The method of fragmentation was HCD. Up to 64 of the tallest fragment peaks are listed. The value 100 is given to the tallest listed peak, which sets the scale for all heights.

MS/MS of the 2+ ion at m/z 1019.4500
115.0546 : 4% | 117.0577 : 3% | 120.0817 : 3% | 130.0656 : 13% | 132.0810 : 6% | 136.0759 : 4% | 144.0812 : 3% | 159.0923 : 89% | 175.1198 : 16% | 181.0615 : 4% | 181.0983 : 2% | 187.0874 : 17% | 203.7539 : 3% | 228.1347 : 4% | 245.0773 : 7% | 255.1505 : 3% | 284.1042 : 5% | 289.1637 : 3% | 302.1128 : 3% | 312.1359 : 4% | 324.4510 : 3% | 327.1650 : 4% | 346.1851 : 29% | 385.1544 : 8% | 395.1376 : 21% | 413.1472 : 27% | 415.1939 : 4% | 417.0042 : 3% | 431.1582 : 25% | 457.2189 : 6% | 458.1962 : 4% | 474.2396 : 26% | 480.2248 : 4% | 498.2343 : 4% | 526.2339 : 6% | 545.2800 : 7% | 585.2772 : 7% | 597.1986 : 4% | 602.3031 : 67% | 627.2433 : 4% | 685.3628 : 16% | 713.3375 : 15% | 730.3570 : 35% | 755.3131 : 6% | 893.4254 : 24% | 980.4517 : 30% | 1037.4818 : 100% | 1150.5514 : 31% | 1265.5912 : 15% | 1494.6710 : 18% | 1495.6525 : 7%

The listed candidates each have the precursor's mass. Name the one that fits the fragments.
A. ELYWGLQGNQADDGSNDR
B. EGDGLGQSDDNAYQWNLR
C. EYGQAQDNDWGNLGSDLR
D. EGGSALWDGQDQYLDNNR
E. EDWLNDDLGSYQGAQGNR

Select E (EDWLNDDLGSYQGAQGNR).

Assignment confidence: very strong
Ion assignments: 175.1198 (y1); 289.1637 (y2); 346.1851 (y3); 474.2396 (y4); 545.2800 (y5); 602.3031 (y6); 730.3570 (y7); 893.4254 (y8); 980.4517 (y9); 1037.4818 (y10); 1150.5514 (y11); 1265.5912 (y12); 1494.6710 (y14); 245.0773 (b2); 431.1582 (b3); 457.2189 (y4-NH3); 585.2772 (y6-NH3); 713.3375 (y7-NH3); 413.1472 (b3-H2O); 526.2339 (b4-H2O); 228.1347 (LN internal); 302.1128 (DW internal); 136.0759 (imm(Y)); 159.0923 (imm(W))